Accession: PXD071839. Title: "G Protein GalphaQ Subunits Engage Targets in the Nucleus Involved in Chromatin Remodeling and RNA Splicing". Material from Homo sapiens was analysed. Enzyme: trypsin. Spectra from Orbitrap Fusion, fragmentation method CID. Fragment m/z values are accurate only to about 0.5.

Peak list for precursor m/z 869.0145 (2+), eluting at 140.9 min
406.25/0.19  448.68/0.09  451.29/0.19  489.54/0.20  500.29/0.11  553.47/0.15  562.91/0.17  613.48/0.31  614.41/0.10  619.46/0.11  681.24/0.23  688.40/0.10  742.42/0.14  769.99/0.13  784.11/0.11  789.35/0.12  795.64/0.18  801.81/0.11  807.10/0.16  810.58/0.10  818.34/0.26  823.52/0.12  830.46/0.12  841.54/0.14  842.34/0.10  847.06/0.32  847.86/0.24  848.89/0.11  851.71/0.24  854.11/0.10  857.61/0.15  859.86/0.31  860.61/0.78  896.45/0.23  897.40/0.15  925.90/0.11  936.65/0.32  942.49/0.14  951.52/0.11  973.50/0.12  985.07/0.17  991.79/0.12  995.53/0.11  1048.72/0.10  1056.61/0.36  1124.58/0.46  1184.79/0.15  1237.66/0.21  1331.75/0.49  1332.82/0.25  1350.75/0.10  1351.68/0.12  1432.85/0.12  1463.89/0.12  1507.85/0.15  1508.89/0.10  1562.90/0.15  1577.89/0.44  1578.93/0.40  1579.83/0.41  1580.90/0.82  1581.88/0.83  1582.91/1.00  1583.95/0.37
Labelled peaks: 500.29 (y4+), 613.48 (y5+), 742.42 (y6+), 841.54 (y7+), 942.49 (y8+), 1056.61 (y9+), 1184.79 (y10+), 1331.75 (y11+), 406.25 (b1+), 681.24 (b3+), 896.45 (b5+), 995.53 (b6+), 1124.58 (b7+), 1237.66 (b8+), 1350.75 (b9+), 1463.89 (b10+), 1562.90 (b11+), 823.52 (y7-H2O+), 859.86 (precursor-H2O++), 614.41 (y5+ iso1), 897.40 (b5+ iso1), 1332.82 (y11+ iso1)
Plausible peptides:
1) (+304.21)-TFQNTVELIIVR (confidence 99%)
Intensity explained: 31% | Backbone bonds with an ion: 11 of 11 | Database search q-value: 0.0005 | Protein match: Erbin (ERBIN, Q96RT1) | Position in protein: 1397-1408 | Protein's organism: Homo sapiens | Neutral mass: 1736.014 Da | Order not fixed by the main ion series: none